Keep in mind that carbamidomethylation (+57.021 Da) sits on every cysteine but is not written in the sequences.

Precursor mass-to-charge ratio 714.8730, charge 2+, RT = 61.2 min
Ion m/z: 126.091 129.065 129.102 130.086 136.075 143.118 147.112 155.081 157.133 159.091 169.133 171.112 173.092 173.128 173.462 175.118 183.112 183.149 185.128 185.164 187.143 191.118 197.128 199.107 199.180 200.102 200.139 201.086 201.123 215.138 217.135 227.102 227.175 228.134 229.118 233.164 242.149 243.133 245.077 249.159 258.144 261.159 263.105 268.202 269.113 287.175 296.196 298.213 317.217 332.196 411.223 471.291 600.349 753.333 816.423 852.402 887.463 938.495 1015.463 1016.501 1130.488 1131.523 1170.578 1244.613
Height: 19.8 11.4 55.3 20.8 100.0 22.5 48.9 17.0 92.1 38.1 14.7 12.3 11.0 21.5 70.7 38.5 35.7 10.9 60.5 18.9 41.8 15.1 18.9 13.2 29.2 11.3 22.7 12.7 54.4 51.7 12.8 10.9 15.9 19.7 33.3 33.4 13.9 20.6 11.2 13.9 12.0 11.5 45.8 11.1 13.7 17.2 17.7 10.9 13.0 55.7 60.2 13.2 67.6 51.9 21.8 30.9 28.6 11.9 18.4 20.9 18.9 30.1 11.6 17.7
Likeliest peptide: AILDEATDPWGIK, 99%
Elemental formula: C65H101N15O21
Calculated monoisotopic mass: 1427.7296 Da
Mass error: +1.3 ppm
Explained intensity: 29%
Precursor neutral mass: 1427.731 Da
Order taken from the database: A1-I2, T7-D8, P9-W10, G11-I12
Peak assignments: y1-H2O = 129.102; y1-NH3 = 130.086; y1 = 147.112; a2 = 157.133; Imm-W = 159.091; b2 = 185.128; b3 = 298.213; y3 = 317.217; y5 = 600.349; y7 = 816.423; y8 = 887.463; y9 = 1016.501; y10 = 1131.523; y11 = 1244.613

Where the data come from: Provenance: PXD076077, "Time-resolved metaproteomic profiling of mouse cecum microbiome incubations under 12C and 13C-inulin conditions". The peptides result from digestion with trypsin. Instrument: Orbitrap Fusion (fragmentation by HCD).